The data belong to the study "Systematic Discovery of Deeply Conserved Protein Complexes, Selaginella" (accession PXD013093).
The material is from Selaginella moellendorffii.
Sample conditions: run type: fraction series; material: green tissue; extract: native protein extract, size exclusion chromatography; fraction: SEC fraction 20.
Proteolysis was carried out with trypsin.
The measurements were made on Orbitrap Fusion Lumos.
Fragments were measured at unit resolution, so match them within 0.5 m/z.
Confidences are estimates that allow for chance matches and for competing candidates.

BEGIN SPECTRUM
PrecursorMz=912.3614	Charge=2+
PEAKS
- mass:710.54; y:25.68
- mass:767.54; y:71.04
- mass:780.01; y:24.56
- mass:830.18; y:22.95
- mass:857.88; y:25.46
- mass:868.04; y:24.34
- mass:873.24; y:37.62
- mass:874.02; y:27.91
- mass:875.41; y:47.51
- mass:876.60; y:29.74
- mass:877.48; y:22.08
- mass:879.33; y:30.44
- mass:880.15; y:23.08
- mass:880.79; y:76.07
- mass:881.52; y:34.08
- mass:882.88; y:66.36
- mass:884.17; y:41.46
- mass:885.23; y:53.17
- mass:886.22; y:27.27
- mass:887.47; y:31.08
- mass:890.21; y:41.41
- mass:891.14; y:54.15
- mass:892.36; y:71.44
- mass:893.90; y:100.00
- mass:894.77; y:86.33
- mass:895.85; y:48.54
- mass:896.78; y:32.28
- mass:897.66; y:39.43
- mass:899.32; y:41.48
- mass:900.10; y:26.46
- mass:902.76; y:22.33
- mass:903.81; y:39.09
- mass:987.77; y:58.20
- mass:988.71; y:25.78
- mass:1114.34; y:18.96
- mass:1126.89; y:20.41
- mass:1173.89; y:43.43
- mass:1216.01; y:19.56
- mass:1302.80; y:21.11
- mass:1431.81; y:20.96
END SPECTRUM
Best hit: YGGDEEGEGYGGGGYGSGR
Probability: 90%
Modified residues: none
Chemical formula: C75H102N22O32
Theoretical neutral mass: 1822.7030 Da
Error: +2.8 ppm
Backbone bonds with an ion: 6 of 18
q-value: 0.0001
From protein: Uncharacterized protein (SELMODRAFT_446260, D8SPX1)
Location: 412-430
What each peak is:
- y8, 710.54
- y9, 767.54
- parent-H2O²⁺, 903.81
- y11, 987.77
- y11 iso1, 988.71
- y13, 1173.89
- y14, 1302.80
- y15, 1431.81